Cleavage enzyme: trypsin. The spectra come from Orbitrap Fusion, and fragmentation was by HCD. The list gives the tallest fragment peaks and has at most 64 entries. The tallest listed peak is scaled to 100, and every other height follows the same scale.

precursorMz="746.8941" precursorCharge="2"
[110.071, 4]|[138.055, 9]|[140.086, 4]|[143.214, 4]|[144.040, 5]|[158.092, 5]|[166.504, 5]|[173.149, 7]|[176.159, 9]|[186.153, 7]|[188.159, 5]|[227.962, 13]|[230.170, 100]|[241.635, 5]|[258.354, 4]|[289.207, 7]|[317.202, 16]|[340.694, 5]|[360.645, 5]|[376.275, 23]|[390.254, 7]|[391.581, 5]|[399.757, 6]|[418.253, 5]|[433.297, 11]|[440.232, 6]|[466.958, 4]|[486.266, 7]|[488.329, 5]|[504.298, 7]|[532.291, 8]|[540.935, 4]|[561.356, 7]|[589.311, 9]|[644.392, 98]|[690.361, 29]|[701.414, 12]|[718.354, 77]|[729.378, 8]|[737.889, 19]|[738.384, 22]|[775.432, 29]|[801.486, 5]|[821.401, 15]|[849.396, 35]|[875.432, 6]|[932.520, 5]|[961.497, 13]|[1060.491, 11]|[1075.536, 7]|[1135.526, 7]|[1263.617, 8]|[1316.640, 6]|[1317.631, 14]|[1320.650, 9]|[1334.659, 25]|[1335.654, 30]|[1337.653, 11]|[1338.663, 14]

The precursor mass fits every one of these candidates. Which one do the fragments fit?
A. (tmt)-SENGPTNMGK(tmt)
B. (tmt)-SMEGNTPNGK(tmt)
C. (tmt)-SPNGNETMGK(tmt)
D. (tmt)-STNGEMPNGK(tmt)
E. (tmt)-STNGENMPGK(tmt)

D

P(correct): 99%
Peak assignments:
  230.170 whole tag
  644.392 y4
  718.354 b5
  849.396 b6
  690.361 a5
  775.432 y5
  376.275 y1
  738.384 parent-NH3^2
  737.889 parent-H2O^2
  317.202 b1
  821.401 a6
  961.497 y7
  433.297 y2
  1060.491 b8
  589.311 b4
  532.291 b3
  504.298 a3
  390.254 a2
  289.207 a1
  1075.536 y8
  418.253 b2